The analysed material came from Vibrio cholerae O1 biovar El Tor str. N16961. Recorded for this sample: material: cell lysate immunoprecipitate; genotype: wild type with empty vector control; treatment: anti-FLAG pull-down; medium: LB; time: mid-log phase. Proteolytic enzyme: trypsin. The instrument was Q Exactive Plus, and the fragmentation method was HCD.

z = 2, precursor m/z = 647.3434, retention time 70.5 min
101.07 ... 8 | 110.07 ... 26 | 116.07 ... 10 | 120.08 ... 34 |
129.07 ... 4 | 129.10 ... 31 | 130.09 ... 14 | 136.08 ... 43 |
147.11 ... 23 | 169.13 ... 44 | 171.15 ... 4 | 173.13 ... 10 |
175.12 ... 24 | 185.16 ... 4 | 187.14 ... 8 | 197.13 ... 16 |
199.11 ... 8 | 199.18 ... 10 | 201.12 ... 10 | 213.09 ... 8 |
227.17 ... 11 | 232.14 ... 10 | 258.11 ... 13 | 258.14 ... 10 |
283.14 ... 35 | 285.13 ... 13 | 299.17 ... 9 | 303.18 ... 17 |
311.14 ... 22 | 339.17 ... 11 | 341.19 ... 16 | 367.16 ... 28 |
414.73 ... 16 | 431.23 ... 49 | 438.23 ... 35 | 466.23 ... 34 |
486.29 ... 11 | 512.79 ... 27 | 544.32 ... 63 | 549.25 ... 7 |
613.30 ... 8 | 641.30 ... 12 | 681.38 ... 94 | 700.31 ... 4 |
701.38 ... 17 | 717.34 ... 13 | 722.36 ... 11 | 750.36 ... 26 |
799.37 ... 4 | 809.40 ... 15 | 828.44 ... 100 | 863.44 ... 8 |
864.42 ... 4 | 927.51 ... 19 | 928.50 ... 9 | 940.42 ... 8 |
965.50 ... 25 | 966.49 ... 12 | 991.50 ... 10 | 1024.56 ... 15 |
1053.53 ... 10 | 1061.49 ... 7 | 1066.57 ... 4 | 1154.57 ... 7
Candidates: {"(-17.03)-QSAPVFHIQAGR": "high, 90%"}
Modifications: cyclisation to pyroglutamate on the N-terminus | Calculated mass: 1292.6626 Da | Share of listed intensity explained: 63% | Backbone bonds with an ion: 9 of 11 | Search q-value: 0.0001 | Protein match: Peptidoglycan binding protein CsiV (VC_1887, Q9KQW1) | Protein positions: 119-130 | Taxon: Vibrio cholerae
Assigned peaks: {"101.07": "imm Q", "110.07": "imm H", "120.08": "imm F", "129.07": "internal AG", "169.13": "internal PV-CO", "175.12": "y1", "197.13": "internal PV", "232.14": "y2", "285.13": "internal FH", "303.18": "y3", "339.17": "a4", "341.19": "y6++", "367.16": "b4", "414.73": "y7++", "431.23": "y4", "438.23": "a5", "466.23": "b5", "512.79": "y9++", "544.32": "y5", "613.30": "b6", "681.38": "y6", "722.36": "a7", "750.36": "b7", "828.44": "y7", "863.44": "b8", "927.51": "y8", "991.50": "b9", "1024.56": "y9"}